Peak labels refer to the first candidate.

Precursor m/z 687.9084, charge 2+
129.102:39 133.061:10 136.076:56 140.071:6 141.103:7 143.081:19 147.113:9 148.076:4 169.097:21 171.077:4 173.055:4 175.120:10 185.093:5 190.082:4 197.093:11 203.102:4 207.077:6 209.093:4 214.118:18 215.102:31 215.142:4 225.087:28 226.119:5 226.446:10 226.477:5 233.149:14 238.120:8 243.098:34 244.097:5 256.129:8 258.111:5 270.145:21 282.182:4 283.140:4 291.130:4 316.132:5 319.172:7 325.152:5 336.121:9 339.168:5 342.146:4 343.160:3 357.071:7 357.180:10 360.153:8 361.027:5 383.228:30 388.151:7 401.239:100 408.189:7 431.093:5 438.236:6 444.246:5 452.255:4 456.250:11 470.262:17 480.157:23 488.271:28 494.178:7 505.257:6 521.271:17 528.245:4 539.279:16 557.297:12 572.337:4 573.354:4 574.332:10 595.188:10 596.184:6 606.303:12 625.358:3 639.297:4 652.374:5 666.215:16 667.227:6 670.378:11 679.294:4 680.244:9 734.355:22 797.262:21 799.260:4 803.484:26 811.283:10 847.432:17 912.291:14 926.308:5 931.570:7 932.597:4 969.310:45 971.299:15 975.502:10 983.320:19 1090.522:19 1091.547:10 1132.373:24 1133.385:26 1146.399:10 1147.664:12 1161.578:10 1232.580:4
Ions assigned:
y1 175.120
y7 803.484
y8 931.570
y10 1147.664
y10²⁺ 574.332
b4 444.246
b5 572.337
b8²⁺ 452.255
b6-NH3 652.374
Ranked matches:
  KVTDKPSFIALR (90%)
Mods: none
Elemental formula: C63H107N17O17
Calculated mass: 1373.8031 Da
Error: -0.6 ppm
Explained intensity: 7%
Further peaks fit a co-eluting peptide: AAAADQLQTWGSR (2+), giving b2 143.081, b3 214.118, y3 319.172, y4 505.257, b6 528.245, y5 606.303, y8 975.502, y10 1161.578

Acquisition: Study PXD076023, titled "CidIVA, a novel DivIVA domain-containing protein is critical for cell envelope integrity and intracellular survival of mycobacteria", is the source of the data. Sample conditions: organism: Mycobacterium smegmatis; material: cell lysate immunoprecipitate; treatment: anti-FLAG pull-down; time: 12 h growth. The sample was digested using trypsin. Instrument and fragmentation method: orbitrap, HCD.